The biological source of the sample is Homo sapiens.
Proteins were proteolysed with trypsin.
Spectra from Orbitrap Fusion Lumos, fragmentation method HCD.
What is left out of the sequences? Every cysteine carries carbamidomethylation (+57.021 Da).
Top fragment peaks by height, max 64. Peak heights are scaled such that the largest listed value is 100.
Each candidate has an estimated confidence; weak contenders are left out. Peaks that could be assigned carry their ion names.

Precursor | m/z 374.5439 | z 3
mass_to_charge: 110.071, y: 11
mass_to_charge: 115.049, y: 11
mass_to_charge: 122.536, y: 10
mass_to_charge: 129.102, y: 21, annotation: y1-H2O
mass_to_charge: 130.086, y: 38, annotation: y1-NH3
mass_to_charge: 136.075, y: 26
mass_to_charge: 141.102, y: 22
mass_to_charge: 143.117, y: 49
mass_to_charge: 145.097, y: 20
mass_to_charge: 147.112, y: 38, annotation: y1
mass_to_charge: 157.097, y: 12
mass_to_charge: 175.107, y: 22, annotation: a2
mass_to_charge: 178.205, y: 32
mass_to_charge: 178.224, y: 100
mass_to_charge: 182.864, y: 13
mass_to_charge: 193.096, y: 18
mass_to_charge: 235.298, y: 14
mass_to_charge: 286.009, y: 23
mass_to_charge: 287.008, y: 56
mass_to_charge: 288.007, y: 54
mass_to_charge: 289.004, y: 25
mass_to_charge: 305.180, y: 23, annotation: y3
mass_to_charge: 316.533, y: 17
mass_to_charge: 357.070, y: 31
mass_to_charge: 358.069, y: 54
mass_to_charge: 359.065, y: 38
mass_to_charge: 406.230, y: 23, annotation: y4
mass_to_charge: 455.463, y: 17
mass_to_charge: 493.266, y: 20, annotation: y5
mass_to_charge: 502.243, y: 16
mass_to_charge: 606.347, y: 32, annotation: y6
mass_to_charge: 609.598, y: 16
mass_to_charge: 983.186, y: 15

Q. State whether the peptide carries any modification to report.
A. Yes, specifically a diglycine remnant of ubiquitin on K4.

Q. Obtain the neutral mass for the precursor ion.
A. That works out to 1120.610 Da: (m/z − 1.00728) × 3.

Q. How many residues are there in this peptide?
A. Number of residues: 10.

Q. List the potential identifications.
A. TTAK[+114.0429]LSTSAK [confident]

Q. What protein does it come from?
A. Ubiquitin-conjugating enzyme E2 E3 (UBE2E3, Q969T4), residues 55 to 64.

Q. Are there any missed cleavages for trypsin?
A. No missed sites.